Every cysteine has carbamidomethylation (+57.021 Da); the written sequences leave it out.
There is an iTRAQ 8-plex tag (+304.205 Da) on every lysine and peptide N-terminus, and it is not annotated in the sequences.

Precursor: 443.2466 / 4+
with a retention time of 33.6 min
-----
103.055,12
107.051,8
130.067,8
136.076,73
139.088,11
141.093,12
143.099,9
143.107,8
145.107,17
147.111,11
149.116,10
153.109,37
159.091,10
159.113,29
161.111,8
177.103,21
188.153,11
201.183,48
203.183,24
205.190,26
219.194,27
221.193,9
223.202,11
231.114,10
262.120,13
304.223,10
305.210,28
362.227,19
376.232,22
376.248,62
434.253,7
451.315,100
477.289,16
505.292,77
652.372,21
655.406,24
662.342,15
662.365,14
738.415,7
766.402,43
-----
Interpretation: AEFNYSVGFK
Confidence: 0.99
Mods: only the fixed ones | Chemical formula: C69[13C]14H124N18[15N]2O22 | Bond coverage: 5 of 9 | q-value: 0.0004 | Organism: Felis catus | Precursor neutral mass: 1768.957 Da | Residues whose order the peaks leave open: F3-N4, Y5-V7, G8-F9
Labelled peaks: y1 = 451.315, y3 = 655.406, b1 = 376.248, b2 = 505.292, b4 = 766.402, internal FN = 262.120, Imm-Y = 136.076, whole tag = 305.210

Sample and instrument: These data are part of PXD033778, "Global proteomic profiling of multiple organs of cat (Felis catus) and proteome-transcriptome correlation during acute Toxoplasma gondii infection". The specimen is from Felis catus. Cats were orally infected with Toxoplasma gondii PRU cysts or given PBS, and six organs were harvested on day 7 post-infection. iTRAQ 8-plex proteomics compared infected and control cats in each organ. The sample: time: 7 days post-infection. The digesting enzyme was trypsin. Instrument for these spectra: TripleTOF 5600.